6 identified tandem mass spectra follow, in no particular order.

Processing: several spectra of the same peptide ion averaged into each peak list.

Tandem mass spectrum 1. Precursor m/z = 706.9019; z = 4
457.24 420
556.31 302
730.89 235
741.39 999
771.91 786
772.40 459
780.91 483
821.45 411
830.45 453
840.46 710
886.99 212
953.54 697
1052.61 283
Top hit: IKELFSKDAINAETVLVLVNAVYFK
Estimated probability: 0.90
Species: Homo sapiens
Order not fixed by the main ion series: I1-T14, N20-A21, Y23-K25
Assignments:
457.24 y3
556.31 y4
741.39 y6
840.46 y7
953.54 y8
1052.61 y9
780.91 b14 2+
830.45 b15 2+
886.99 b16 2+
771.91 b14-H2O 2+
772.40 b14-NH3 2+
821.45 b15-H2O 2+

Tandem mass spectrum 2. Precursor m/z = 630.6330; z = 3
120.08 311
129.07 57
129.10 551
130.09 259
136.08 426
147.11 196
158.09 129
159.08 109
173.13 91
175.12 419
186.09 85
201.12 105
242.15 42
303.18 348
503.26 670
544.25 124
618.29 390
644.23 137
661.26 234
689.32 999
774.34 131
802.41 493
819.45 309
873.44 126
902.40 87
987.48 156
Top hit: [Acetyl]-KQC[Carbamidomethyl]ANLEMAIADAEQR
Estimated probability: 0.90
Order not fixed by the main ion series: K1-M8, A13-E14
Assignments:
175.12 y1
303.18 y2
503.26 y4
618.29 y5
689.32 y6
802.41 y7
873.44 y8
158.09 y1-NH3
186.09 internal AN

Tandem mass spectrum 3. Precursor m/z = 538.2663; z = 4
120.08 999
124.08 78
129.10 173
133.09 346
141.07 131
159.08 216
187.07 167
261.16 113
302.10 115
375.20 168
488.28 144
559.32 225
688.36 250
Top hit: GEDGEMVKLENLFEALNNK
Estimated probability: 0.90
Species: Homo sapiens
Order not fixed by the main ion series: G1-E2, G4-F13, N18-K19
Assignments:
261.16 y2
375.20 y3
488.28 y4
559.32 y5
688.36 y6
187.07 b2
302.10 b3
129.10 y1-H2O
159.08 a2
120.08 F immonium

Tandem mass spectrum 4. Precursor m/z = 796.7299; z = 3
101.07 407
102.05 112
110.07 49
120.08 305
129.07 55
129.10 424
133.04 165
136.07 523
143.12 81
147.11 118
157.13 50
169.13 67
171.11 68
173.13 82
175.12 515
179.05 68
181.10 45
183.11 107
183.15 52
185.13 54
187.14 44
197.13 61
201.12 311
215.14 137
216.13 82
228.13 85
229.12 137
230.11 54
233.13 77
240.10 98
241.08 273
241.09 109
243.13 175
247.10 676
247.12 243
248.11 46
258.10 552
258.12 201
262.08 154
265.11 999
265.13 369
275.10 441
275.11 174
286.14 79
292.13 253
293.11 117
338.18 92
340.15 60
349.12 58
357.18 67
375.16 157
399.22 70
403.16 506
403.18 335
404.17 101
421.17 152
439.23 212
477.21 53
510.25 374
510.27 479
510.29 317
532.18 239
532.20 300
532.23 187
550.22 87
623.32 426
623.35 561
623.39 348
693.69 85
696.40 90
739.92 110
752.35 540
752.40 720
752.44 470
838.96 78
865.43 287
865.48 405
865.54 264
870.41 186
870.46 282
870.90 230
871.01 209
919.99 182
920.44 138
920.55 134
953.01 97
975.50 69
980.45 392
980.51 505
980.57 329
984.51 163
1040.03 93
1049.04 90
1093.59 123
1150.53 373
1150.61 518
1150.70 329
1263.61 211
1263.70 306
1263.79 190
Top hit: EYQEVM[Oxidation]NSKLGLDIEIATYR
Estimated probability: 0.99
Order not fixed by the main ion series: E1-Y2, M6-N7
Assignments:
175.12 y1
338.18 y2
439.23 y3
510.27 y4
623.35 y5
752.40 y6
865.48 y7
980.51 y8
1093.59 y9
1150.61 y10
1263.70 y11
696.40 y12 2+
739.92 y13 2+
870.46 y15 2+
919.99 y16 2+
984.51 y17 2+
293.11 b2
421.17 b3
550.22 b4
1040.03 y18-NH3 2+
403.16 b3-H2O
532.20 b4-H2O
102.05 a1
286.14 internal GLD
349.12 internal M[Oxidation]NS
357.18 internal QEV
399.22 internal LGLD
477.21 internal M[Oxidation]NSK
101.07 Q immonium
136.07 Y immonium
404.17 b3-H2O 13C

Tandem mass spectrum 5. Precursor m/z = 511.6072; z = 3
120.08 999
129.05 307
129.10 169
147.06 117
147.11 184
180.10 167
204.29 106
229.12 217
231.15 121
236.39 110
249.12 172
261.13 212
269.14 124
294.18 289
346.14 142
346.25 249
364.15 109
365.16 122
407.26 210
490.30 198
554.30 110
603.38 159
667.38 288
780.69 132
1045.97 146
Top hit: LDFTEFLLM[Oxidation]IFK
Estimated probability: 0.99
Species: Homo sapiens
Order not fixed by the main ion series: L1-D2, F3-L7
Assignments:
147.11 y1
294.18 y2
407.26 y3
554.30 y4
667.38 y5
229.12 b2
129.10 y1-H2O
490.30 y4-CH4SO
603.38 y5-CH4SO
249.12 internal FT
261.13 internal LM[Oxidation]
346.14 internal DFT-H2O
364.15 internal DFT
120.08 F immonium

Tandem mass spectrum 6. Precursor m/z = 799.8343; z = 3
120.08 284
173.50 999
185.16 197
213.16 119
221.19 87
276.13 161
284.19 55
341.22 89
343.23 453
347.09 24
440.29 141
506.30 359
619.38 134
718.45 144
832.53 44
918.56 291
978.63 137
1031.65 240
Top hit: VIGGLLALAAVFQIISLVIYPVK
Estimated probability: 0.90
Species: Homo sapiens
Order not fixed by the main ion series: V1-I2, G3-L5, L6-V11, F12-I14, S16-L17, P21-K23
Assignments:
343.23 y3
506.30 y4
619.38 y5
718.45 y6
918.56 y8
1031.65 y9
213.16 b2
440.29 b5
978.63 b11
185.16 a2
276.13 internal FQ
341.22 internal IGGL
120.08 F immonium

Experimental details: The origin of the sample is Homo sapiens. Precursor fragmentation: HCD.